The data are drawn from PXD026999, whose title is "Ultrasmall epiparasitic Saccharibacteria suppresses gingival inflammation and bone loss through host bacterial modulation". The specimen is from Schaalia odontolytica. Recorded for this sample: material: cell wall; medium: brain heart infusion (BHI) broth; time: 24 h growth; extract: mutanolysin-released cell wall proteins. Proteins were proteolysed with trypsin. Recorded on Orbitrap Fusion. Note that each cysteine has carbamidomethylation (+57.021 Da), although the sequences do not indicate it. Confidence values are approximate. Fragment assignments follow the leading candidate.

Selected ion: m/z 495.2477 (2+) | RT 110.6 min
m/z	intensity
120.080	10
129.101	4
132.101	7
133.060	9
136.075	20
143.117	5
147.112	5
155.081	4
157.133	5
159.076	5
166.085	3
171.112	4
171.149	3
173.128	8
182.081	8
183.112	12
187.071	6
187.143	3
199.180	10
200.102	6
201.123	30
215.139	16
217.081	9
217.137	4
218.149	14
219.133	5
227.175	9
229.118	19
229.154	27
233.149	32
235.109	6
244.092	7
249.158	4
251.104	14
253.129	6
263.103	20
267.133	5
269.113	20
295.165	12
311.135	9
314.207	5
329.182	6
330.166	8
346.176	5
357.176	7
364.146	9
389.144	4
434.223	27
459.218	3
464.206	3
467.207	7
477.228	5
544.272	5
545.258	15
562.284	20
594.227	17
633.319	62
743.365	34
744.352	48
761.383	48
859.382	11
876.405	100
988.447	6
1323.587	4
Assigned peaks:
m/z 147.112: y1
m/z 218.149: y2
m/z 434.223: y4
m/z 562.284: y5
m/z 633.319: y6
m/z 761.383: y7
m/z 876.405: y8
m/z 229.118: b2
m/z 357.176: b3
m/z 129.101: y1-H2O
m/z 330.166: y3-NH3
m/z 544.272: y5-H2O
m/z 545.258: y5-NH3
m/z 743.365: y7-H2O
m/z 744.352: y7-NH3
m/z 859.382: y8-NH3
m/z 201.123: a2
m/z 329.182: a3
m/z 200.102: internal QA
m/z 217.081: internal SE
m/z 244.092: internal DQ
Top hit: LDQAQSEAK - firm, 99%
PTMs: none
Formula: C40H68N12O17
Calculated mass: 988.4825 Da
Precursor error: -1.7 ppm
Backbone bonds with an ion: 7 of 8
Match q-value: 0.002
Precursor neutral mass: 988.481 Da
Order not fixed by the main ion series: S6-E7